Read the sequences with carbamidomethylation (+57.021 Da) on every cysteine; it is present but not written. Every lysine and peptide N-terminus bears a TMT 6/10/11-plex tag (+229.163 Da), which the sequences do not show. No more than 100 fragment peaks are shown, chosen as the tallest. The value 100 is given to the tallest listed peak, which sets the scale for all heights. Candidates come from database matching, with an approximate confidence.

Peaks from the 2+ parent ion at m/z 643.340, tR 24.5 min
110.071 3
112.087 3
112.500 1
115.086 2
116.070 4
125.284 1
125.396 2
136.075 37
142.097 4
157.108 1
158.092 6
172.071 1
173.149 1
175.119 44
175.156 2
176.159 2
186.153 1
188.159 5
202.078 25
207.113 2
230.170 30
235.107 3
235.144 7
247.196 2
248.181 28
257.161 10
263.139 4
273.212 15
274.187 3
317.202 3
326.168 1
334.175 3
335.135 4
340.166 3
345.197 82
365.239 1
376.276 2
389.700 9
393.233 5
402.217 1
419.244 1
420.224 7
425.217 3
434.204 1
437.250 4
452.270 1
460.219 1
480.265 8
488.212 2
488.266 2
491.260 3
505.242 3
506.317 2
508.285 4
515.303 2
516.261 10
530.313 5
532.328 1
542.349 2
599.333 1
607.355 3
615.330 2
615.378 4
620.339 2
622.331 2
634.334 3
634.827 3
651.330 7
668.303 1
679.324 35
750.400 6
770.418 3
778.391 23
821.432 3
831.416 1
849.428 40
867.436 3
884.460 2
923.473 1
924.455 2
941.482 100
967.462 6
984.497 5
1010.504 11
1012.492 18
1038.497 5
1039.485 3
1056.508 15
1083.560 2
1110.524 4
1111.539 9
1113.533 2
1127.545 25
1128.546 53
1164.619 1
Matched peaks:
y_1 +R	175.119
y_2 +V	274.187
y_3 +Y	437.250
y_4 +A	508.285
y_5 +V	607.355
y_6 +Y	770.418
y_7 +N	884.460
y_8 +G	941.482
b_1 +N[Deamidated]	345.197
b_2 +G	402.217
b_3 +N	516.261
b_4 +Y	679.324
b_5 +V	778.391
b_6 +A	849.428
b_7 +Y	1012.492
y_1-H2O	157.108
y_1-NH3	158.092
y_2-NH3	257.161
y_3-NH3	420.224
y_4-NH3	491.260
y_7-NH3	867.436
y_8-NH3	924.455
b_6-H2O	831.416
a_1	317.202
a_3	488.266
a_4	651.330
a_5	750.400
a_6	821.432
a_7	984.497
precursor-H2O²⁺	634.334
precursor-NH3²⁺	634.827
int GN	172.071
int AY-CO	207.113
int AY	235.107
int YV-CO	235.144
int YV	263.139
int YVA	334.175
int GNY	335.135
int GNYV	434.204
imm R-NH3	112.087
imm Y	136.075
tag ion	230.170
Peptide matches:
#1 N[Deamidated]GNYVAYVR 99%
Mods: deamidation on N1; Formula: C55[13C]4H89N14[15N]O17; Intensity explained: 64%; Backbone bonds with an ion: 8 of 8; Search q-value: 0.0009; Neutral mass: 1284.665 Da

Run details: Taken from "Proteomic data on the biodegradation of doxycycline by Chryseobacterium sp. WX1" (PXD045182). Sample origin: Chryseobacterium sp. P567. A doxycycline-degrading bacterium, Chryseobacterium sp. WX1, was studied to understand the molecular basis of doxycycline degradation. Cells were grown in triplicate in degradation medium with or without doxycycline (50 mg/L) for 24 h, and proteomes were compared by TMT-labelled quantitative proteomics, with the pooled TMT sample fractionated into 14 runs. Proteins were digested with trypsin. For these measurements the instrument was Orbitrap Exploris 480 and fragmentation was done by HCD.